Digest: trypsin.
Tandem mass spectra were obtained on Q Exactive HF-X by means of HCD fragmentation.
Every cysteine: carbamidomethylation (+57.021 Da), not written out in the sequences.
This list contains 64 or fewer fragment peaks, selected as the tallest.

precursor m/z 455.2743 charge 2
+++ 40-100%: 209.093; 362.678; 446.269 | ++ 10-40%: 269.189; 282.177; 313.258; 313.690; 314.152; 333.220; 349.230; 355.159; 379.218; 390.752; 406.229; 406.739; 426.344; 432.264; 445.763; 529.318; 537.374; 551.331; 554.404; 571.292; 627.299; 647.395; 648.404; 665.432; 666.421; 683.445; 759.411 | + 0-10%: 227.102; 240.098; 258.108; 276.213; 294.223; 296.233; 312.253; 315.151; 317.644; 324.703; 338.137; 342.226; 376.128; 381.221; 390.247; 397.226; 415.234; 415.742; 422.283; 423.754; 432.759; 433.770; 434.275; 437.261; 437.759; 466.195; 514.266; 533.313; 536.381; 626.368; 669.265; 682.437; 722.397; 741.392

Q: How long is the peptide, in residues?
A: 7 residues in total.

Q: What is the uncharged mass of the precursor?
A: (m/z − 1.00728) × 2 = 908.534 Da.

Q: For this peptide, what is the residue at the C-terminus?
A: K, that is, lysine.

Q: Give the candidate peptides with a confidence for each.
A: EPEQLR(+6.02)K(+4.03), 99%

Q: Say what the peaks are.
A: 209.093 b2-H2O; 227.102 b2; 240.098 internal EQ-H2O; 258.108 internal EQ; 269.189 y4-NH3++; 276.213 internal LR(+6.02); 296.233 y2-NH3; 313.258 y2; 333.220 y5-H2O++; 338.137 b3-H2O; 342.226 y5++; 355.159 internal PEQ; 390.752 y6++; 426.344 y3; 446.269 parent-H2O++; 466.195 b4-H2O; 533.313 internal EQLR(+6.02); 537.374 y4-NH3; 554.404 y4; 665.432 y5-H2O; 666.421 y5-NH3; 683.445 y5; 741.392 b6-H2O; 759.411 b6

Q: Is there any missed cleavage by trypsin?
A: None were missed.

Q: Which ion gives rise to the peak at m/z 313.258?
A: m/z 313.258 is assigned as y2, that is, the last 2 residues (RK), charge 1+.

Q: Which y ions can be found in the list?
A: y2, y3, y4, y5 and y6.

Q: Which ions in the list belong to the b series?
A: b2 and b6.